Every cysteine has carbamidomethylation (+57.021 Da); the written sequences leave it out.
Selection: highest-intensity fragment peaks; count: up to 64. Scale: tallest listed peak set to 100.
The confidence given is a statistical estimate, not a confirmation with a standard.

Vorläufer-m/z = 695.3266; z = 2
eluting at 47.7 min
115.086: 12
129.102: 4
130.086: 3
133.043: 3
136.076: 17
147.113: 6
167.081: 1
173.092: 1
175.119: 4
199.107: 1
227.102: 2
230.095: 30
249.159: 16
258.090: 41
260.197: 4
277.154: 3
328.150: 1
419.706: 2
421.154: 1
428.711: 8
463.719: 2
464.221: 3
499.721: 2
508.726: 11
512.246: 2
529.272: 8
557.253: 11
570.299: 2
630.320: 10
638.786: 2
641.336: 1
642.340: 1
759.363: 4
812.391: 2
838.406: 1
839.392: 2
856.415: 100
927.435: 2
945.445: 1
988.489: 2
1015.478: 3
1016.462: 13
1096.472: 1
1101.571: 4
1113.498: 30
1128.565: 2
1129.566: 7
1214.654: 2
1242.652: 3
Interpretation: LYPCPETPQER (firm, 99%)
PTMs: only the fixed ones
Mass error: -0.6 ppm
Share of listed intensity explained: 80%
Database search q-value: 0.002
Fragment ions: 133.043: imm C(cam); 136.076: imm Y; 175.119: y1+; 199.107: int(TP); 227.102: int(PE); 230.095: int(PC-CO); 249.159: a2+; 258.090: int(PC); 277.154: b2+; 328.150: int(PET); 419.706: y7-H2O++; 421.154: int(YPC); 428.711: y7++; 499.721: y8-H2O++; 508.726: y8++; 512.246: y4-NH3+; 529.272: y4+; 557.253: y9++; 630.320: y5+; 638.786: y10++; 759.363: y6+; 838.406: y7-H2O+; 839.392: y7-NH3+; 856.415: y7+; 1096.472: y9-NH3+; 1113.498: y9+

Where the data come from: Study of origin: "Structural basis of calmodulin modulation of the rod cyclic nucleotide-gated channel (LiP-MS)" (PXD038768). Sample source (organism): Bos taurus. Sample details: material: rod outer segment membranes. Proteolysis was carried out with trypsin. Fragment spectra were generated by HCD and measured on Orbitrap Exploris 480.